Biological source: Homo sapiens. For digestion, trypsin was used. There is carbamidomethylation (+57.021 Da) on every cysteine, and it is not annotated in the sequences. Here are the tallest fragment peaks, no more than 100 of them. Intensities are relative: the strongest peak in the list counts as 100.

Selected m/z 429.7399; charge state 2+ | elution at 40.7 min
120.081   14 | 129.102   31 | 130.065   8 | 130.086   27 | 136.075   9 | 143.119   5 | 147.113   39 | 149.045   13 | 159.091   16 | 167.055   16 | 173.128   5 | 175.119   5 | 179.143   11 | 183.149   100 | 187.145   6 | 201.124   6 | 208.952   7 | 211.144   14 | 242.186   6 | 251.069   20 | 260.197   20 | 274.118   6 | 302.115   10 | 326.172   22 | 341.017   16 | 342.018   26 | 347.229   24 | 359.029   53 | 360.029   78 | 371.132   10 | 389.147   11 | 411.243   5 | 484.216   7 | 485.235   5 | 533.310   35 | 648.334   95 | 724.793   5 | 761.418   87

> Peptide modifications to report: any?
Modifications to report: none.

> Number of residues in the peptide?
A total of 7 residues.

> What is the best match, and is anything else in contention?
PIDWSLK (confidence 99%)

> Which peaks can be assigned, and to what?
a(2) 183.15, y(5) 648.33, y(6) 761.42, y(1) 147.11, y(4) 533.31, y(1)-H2O 129.10, y(1)-NH3 130.09, y(3) 347.23, b(3) 326.17, y(2) 260.20, Imm-W 159.09, b(2) 211.14, int. DWS 389.15, int. DWS-H2O 371.13, int. DW 302.12, y(2)-H2O 242.19, int. SL 201.12, int. WS 274.12, int. SL-CO 173.13

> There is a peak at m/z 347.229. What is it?
The signal at m/z 347.229 corresponds to y(3), namely the last 3 residues (SLK), charge 1+.

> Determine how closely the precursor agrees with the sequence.
The deviation from the calculated m/z of 429.7396 is +0.6 ppm.

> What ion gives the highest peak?
Identity of m/z 183.149: a(2) - the first 2 residues (PI), charge 1+, minus CO.